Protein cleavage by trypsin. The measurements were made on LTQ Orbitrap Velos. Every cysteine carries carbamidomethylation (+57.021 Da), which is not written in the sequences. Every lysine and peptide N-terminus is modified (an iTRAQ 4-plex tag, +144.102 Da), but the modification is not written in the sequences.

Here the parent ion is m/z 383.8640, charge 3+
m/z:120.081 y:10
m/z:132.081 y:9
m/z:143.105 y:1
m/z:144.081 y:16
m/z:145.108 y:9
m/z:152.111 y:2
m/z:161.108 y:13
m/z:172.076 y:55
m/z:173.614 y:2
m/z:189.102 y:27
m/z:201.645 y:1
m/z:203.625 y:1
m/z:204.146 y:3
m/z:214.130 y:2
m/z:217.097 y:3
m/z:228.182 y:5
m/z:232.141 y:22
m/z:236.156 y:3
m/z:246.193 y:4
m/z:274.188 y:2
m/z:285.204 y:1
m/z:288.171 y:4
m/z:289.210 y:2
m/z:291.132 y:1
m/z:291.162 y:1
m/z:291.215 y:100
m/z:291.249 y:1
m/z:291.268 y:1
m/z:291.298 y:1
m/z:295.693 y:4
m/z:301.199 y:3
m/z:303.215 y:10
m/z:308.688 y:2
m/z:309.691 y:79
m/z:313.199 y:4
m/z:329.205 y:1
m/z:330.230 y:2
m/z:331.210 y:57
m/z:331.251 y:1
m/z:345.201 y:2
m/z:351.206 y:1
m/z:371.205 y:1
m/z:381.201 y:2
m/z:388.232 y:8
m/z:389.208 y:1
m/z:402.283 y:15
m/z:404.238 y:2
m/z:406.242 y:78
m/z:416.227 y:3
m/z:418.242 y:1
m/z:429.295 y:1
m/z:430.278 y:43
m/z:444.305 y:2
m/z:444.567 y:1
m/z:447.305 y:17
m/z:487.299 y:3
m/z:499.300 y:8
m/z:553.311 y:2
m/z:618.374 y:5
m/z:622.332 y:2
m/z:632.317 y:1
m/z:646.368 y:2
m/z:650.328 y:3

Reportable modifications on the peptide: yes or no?
Yes, record phosphorylation on S4.

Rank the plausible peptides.
SVVS(+79.97)FDK (confidence 0.98)

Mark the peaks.
m/z 120.081: imm(F)
m/z 145.108: whole tag
m/z 203.625: y_2(2+)
m/z 204.146: a_1
m/z 232.141: b_1
m/z 274.188: y_1-NH3
m/z 291.215: y_1
m/z 303.215: a_2
m/z 313.199: b_2-H2O
m/z 331.210: b_2
m/z 351.206: precursor-H3PO4(3+)
m/z 388.232: y_2-H2O
m/z 402.283: a_3
m/z 406.242: y_2
m/z 430.278: b_3
m/z 499.300: b_4-H3PO4
m/z 553.311: y_3
m/z 622.332: y_4-H3PO4
m/z 646.368: b_5-H3PO4

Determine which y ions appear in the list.
y1, y2 and y3.

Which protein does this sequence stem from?
Scaffold attachment factor B1 (SAFB, Q15424), residues 601 to 607.

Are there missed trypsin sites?
No missed cleavages.

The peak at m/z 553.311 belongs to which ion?
m/z 553.311 is labelled y_3, which refers to the last 3 residues (FDK), charge 1+.